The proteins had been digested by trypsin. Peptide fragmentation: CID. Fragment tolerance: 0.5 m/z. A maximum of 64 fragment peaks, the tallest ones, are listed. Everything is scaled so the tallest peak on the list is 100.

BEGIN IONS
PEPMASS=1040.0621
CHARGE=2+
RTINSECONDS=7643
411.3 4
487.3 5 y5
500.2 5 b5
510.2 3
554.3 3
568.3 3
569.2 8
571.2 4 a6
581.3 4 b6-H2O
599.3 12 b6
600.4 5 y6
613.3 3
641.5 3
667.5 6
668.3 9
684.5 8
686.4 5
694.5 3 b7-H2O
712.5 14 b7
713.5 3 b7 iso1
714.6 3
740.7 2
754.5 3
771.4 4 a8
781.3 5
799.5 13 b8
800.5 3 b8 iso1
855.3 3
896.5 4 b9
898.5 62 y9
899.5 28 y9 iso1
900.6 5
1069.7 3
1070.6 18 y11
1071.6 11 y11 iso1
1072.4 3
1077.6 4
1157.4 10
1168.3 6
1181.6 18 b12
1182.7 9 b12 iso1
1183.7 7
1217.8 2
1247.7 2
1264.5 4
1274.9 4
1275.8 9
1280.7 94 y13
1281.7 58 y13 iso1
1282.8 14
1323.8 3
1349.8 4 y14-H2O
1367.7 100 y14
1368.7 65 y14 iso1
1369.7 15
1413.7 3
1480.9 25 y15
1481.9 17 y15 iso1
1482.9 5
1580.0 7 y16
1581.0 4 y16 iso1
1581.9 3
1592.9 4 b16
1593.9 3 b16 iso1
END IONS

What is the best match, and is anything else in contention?
AEGLEVISPLGDPSNLGALAR
Certainty: secure, 99%